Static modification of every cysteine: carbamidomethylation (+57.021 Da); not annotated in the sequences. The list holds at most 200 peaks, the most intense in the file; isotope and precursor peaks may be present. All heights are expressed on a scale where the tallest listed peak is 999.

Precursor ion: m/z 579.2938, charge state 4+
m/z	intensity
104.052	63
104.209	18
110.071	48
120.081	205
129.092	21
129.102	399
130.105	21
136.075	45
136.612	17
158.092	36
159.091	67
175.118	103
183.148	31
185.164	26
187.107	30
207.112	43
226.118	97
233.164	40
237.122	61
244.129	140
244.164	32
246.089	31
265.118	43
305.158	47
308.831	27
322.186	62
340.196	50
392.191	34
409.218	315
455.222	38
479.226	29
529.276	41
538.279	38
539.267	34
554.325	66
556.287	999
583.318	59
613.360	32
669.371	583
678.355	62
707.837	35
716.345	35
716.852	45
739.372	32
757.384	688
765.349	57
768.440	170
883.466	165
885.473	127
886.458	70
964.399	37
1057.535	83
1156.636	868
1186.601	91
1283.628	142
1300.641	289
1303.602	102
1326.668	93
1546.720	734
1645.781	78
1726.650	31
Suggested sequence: KDPNKPLTYENMDVLFSFR
Chance of being right: 0.99
Modifications: none
Matched intensity: 60%
Stretches of unproven order: K1-D2, P3-N4, P6-E10
Ions assigned: 556.287 = y4; 1546.720 = b13; 669.371 = y5; 409.218 = y3; 1300.641 = b11; 120.081 = imm F; 768.440 = y6; 883.466 = y7; 1283.628 = b11-NH3; 244.129 = b2; 175.118 = y1; 226.118 = b2-H2O; 1186.601 = b10; 1645.781 = b14; 104.052 = imm M; 322.186 = y2; 237.122 = TY-CO internal; 583.318 = b5; 765.349 = b13-NH3²⁺; 340.196 = PNK internal; 305.158 = y2-NH3; 136.075 = imm Y; 716.852 = b12²⁺ M+1; 265.118 = TY internal; 455.222 = b4; 538.279 = y4-H2O; 158.092 = y1-NH3; 707.837 = b12-NH3²⁺; 716.345 = b12²⁺; 392.191 = y3-NH3; 246.089 = NM internal

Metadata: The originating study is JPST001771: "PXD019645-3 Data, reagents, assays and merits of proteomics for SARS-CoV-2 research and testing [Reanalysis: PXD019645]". Peptides were generated by digestion with trypsin. The data come from Orbitrap Fusion Lumos.